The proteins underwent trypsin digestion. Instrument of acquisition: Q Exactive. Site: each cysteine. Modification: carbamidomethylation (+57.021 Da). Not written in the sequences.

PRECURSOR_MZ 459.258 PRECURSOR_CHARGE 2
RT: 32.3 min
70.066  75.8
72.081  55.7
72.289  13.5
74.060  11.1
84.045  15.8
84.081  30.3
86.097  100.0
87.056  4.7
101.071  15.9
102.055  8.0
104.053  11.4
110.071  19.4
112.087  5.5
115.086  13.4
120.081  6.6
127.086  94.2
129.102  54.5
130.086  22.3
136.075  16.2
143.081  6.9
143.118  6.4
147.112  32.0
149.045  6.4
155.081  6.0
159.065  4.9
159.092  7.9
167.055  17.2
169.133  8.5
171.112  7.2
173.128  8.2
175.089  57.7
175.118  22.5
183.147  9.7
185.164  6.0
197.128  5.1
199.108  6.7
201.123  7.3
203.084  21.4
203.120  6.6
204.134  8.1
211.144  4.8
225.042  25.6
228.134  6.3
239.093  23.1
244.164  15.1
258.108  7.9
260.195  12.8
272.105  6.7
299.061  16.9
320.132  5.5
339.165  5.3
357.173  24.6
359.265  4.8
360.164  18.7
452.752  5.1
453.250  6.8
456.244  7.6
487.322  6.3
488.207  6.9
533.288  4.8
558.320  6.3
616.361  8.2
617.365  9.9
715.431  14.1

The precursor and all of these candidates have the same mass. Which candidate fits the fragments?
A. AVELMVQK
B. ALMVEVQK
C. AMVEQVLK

C. Matched ions (b and y): 2 for A, 1 for B and 8 for C.

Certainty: secure
Explained peaks:
86.097 → Imm-L/I
175.089 → a2+
72.081 → Imm-V
129.102 → y1-H2O+
147.112 → y1+
84.081 → Imm-K-NH3
357.173 → VEQ internal
130.086 → y1-NH3+
203.084 → b2+
101.071 → Imm-Q
84.045 → Imm-E-H2O
244.164 → y4++
715.431 → y6+
260.195 → y2+
104.053 → Imm-M
616.361 → y5+
102.055 → Imm-E
456.244 → VEQV internal
487.322 → y4+
339.165 → VEQ-H2O internal
359.265 → y3+